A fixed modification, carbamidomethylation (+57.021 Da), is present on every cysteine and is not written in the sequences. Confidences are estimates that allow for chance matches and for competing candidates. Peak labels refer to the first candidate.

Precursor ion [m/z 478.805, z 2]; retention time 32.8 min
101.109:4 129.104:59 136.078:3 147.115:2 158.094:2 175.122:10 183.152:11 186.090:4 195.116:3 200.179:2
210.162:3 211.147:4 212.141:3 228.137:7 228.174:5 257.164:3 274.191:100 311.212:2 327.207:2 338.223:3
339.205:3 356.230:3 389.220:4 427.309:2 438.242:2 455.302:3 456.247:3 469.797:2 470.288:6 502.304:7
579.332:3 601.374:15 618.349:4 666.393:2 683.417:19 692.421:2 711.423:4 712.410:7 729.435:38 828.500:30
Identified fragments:
- a1+, 101.109
- y1-NH3+, 158.094
- y1+, 175.122
- a2+, 200.179
- b2-H2O+, 210.162
- b2-NH3+, 211.147
- internal VQ, 228.137
- b2+, 228.174
- y2-NH3+, 257.164
- y2+, 274.191
- internal VQV, 327.207
- b3-H2O+, 338.223
- b3-NH3+, 339.205
- b3+, 356.230
- y3+, 389.220
- a4+, 427.309
- b4+, 455.302
- precursor-H2O++, 469.797
- precursor-NH3++, 470.288
- y4+, 502.304
- y5+, 601.374
- b6-NH3+, 666.393
- b6+, 683.417
- y6-H2O+, 711.423
- y6-NH3+, 712.410
- y6+, 729.435
- y7+, 828.500
Possible identities: {"KVQVIDVR": "99%"}
Molecular formula: C42H77N13O12
Observed mass: 955.595 Da
Order not shown by the fragments: none

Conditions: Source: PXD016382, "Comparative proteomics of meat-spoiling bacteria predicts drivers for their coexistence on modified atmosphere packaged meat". Conditions of this sample: material: bacterial cells; medium: meat simulation medium; time: exponential growth phase. Digested with trypsin. Fragmentation by HCD; spectra measured on Q Exactive HF-X.